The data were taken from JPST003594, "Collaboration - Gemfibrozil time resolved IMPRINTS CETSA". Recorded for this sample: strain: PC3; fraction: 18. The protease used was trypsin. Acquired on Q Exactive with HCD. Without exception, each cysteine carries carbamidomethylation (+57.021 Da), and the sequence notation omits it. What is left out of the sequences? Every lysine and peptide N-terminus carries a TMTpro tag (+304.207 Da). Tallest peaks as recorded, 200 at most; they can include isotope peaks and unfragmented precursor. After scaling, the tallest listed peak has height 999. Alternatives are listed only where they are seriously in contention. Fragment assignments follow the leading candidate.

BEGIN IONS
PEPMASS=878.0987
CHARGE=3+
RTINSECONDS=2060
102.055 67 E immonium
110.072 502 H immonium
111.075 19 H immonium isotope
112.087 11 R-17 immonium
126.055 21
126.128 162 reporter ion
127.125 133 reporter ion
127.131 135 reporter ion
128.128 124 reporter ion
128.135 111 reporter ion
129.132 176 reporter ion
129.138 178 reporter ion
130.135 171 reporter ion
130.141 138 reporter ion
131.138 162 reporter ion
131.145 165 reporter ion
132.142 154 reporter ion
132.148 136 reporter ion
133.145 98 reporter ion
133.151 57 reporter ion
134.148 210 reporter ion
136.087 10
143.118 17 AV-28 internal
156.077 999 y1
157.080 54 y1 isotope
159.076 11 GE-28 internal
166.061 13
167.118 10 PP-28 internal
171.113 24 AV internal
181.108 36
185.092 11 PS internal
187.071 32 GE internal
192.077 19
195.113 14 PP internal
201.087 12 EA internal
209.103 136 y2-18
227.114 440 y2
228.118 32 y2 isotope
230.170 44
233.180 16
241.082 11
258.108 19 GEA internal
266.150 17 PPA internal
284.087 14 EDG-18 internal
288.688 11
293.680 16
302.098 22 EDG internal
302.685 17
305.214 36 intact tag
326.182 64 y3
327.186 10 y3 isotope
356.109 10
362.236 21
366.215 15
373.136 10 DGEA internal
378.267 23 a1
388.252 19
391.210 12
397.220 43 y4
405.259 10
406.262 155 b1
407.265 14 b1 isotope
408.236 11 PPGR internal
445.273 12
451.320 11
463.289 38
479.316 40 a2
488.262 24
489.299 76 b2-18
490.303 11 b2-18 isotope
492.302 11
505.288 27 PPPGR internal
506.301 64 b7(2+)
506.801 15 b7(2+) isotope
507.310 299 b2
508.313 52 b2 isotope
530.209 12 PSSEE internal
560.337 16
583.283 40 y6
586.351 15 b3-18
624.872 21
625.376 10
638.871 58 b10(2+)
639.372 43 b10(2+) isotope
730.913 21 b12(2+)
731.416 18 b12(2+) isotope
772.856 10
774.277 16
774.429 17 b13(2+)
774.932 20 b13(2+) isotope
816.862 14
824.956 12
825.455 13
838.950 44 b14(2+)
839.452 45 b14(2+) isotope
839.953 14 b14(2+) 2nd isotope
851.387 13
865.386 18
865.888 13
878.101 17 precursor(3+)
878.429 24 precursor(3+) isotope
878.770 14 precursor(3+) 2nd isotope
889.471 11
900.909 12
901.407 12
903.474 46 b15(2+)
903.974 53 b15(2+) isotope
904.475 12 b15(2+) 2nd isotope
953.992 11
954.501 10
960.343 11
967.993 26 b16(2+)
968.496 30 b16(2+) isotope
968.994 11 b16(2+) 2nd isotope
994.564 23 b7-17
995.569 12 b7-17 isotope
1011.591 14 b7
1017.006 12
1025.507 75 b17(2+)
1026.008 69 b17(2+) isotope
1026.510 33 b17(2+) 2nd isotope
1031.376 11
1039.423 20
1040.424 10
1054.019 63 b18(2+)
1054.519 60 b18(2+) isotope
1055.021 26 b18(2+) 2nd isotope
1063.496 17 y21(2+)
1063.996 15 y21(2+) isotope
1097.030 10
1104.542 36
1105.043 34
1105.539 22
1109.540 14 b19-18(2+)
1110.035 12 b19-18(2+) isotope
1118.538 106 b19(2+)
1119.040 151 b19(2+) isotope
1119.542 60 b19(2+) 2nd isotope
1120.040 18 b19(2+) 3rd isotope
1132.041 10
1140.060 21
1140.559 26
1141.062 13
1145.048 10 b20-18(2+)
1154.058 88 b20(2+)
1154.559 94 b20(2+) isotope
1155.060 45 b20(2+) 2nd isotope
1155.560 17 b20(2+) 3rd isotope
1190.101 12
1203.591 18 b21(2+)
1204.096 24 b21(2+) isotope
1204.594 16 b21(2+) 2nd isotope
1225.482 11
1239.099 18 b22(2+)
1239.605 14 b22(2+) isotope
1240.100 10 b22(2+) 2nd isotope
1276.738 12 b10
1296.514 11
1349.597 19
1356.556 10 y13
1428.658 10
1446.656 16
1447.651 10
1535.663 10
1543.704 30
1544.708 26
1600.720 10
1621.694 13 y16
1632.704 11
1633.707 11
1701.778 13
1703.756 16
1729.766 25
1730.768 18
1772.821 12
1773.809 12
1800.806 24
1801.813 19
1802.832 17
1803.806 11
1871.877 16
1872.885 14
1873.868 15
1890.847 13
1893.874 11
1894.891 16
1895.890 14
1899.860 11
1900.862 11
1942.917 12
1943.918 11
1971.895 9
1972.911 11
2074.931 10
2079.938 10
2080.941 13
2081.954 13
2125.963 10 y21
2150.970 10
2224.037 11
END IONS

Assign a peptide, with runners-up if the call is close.
* TTPPPGRPPAPSSEEEDGEAVAH, very strong

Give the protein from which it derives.
Protein LRATD2 (LRATD2, Q96KN1), residues 288 to 310.

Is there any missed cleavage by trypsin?
Zero missed sites.

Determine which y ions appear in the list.
y1, y2, y3, y4, y6, y13, y16 and y21.

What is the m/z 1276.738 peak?
Identity of m/z 1276.738: b10 - the first 10 residues (TTPPPGRPPA), charge 1+.